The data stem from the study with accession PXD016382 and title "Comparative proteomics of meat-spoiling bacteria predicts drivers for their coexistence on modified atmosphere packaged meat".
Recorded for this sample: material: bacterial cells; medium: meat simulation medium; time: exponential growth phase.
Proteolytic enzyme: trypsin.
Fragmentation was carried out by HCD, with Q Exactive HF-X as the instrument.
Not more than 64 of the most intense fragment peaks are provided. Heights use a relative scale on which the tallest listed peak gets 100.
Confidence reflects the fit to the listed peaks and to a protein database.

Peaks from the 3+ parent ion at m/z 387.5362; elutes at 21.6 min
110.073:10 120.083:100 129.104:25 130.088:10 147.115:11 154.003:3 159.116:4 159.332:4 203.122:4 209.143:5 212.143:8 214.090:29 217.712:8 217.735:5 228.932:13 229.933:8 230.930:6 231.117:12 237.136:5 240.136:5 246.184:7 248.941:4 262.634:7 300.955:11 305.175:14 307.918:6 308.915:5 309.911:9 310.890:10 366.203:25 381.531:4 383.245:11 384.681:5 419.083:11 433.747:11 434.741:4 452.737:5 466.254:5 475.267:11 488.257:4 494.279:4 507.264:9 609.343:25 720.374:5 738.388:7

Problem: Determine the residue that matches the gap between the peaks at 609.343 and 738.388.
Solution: They sit 129.045 apart, and that matches glutamate (E) (residue mass 129.043).

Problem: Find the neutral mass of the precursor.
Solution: 1159.587 Da, which is the difference m/z − 1.00728 multiplied by 3.

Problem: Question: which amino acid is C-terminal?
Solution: Lysine, symbol K.

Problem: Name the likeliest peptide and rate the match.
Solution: FM(ox)KEPEHVK - high, 99%

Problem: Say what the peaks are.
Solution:
y1	147.12
y2	246.18
y3	383.25
y5	609.34
y5²⁺	305.18
y6	738.39
y7²⁺	433.75
y8²⁺	507.26
y1-H2O	129.10
y1-NH3	130.09
y4-H2O	494.28
y6-H2O	720.37
y8-CH4SO²⁺	475.27
b2-CH4SO	231.12
b4-CH4SO	488.26
p-CH4SO³⁺	366.20
p-H2O³⁺	381.53
internal HV-CO	209.14
internal HV	237.14
imm. H	110.07
imm. F	120.08

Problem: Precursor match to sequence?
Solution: A theoretical m/z of 387.5305 puts the error at +14.8 ppm.